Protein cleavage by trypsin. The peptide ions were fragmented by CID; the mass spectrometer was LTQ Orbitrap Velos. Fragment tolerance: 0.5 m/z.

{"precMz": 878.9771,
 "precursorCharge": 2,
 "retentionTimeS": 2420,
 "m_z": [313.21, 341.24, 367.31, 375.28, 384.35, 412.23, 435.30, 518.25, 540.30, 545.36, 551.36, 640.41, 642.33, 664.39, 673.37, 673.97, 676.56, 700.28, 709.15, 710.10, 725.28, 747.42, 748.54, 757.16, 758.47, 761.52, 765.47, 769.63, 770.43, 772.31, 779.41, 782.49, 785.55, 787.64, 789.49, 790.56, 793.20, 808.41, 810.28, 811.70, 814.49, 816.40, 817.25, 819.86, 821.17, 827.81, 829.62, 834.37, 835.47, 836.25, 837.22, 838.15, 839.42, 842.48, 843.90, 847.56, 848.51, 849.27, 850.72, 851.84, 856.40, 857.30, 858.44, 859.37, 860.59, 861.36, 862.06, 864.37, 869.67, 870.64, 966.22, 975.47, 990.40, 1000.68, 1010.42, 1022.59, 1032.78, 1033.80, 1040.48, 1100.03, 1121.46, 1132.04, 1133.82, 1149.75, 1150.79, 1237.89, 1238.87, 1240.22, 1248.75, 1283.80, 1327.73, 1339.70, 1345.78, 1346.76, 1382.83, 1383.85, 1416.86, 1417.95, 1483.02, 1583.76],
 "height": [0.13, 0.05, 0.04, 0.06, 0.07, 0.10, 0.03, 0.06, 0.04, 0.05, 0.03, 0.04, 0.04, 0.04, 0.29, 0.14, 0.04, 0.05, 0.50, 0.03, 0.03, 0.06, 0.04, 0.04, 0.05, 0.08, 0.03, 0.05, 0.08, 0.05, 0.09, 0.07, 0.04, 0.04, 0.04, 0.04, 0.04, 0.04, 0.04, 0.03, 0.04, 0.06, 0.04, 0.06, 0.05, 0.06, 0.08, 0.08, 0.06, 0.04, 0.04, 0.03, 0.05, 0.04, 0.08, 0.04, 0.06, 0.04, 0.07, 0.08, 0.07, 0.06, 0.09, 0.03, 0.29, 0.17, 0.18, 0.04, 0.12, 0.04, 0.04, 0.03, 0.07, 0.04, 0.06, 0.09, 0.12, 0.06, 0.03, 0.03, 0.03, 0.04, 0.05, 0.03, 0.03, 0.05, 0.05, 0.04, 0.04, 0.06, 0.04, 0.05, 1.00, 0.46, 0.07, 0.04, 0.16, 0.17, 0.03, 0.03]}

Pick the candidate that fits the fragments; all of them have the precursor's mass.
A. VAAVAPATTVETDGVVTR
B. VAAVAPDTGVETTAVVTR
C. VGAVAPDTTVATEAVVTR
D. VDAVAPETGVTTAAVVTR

Answer: B (VAAVAPDTGVETTAVVTR).

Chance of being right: 99%
Peaks accounted for: a4 at 313.21, b4 at 341.24, y3 at 375.28, a5 at 384.35, b5 at 412.23, y5 at 545.36, y13^2+ at 673.37, y14^2+ at 709.15, b9 at 782.49, y10 at 1032.78, y10 isotope at 1033.80, y12 at 1248.75, b14 at 1283.80, y13-18 at 1327.73, y13 at 1345.78, y13 isotope at 1346.76, b15 at 1382.83, b15 isotope at 1383.85, y14 at 1416.86, y14 isotope at 1417.95